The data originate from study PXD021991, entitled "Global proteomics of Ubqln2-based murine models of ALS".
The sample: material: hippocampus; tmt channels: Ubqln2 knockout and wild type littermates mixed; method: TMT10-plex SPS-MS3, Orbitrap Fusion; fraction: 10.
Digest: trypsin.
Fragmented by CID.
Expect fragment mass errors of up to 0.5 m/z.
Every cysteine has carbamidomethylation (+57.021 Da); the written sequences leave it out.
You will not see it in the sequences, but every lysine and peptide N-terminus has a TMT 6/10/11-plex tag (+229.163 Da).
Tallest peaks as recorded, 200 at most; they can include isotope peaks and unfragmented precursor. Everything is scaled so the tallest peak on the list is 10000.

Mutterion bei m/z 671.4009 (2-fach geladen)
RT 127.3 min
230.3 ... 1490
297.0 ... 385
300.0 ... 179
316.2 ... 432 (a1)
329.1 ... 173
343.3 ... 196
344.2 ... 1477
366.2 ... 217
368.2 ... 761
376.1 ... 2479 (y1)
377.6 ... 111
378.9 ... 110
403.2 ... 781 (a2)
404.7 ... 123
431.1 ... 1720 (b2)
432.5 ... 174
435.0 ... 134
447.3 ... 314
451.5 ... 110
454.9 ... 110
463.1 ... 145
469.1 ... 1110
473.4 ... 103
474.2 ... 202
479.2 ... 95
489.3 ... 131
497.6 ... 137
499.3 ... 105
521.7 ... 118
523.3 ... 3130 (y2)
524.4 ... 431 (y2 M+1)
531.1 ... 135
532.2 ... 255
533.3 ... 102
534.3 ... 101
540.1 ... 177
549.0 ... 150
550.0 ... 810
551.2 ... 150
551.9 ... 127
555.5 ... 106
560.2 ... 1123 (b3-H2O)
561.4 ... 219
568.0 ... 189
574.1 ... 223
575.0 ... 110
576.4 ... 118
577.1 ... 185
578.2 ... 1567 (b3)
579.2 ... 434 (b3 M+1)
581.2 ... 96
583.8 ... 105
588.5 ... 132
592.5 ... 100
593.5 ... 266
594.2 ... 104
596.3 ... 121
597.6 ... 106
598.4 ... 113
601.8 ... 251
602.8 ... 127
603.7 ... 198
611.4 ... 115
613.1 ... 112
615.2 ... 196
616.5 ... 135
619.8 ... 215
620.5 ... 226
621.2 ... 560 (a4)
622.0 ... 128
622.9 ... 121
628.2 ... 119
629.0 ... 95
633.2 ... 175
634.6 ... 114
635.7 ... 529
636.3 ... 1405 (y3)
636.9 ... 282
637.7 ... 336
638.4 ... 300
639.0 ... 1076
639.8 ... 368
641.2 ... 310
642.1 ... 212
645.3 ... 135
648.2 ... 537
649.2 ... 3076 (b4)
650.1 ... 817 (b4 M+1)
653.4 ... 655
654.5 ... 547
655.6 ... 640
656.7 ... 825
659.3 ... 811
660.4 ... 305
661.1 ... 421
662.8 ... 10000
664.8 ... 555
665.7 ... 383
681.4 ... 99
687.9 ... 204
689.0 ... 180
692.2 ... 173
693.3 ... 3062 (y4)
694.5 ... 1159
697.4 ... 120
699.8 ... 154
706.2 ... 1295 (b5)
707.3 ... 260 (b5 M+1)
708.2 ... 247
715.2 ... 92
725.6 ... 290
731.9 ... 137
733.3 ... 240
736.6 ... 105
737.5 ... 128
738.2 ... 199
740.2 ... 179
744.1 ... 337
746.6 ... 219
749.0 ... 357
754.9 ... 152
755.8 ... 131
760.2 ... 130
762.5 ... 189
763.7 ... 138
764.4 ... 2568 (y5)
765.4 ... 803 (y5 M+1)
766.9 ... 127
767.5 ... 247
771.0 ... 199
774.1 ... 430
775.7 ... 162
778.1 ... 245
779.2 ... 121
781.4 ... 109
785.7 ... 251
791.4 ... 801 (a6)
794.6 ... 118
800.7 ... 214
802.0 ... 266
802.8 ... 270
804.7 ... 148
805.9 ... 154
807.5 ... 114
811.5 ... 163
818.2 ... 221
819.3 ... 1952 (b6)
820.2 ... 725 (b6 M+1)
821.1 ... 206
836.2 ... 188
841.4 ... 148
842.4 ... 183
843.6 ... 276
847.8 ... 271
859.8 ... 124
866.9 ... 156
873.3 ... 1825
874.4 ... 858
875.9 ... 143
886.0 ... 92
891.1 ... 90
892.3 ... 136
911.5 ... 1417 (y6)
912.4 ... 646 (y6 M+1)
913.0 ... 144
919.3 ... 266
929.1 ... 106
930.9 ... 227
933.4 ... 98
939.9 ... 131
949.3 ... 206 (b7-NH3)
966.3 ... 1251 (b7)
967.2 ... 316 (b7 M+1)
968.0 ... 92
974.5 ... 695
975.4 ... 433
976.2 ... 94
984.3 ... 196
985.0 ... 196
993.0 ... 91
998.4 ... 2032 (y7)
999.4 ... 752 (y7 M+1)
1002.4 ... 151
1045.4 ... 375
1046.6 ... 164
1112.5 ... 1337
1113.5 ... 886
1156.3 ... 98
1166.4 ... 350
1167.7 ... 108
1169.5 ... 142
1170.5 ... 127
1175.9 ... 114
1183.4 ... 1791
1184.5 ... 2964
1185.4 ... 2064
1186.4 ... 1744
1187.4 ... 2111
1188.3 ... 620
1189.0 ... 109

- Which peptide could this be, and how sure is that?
  NSFAGLFK
Estimated probability: 99%
Not ruled out: none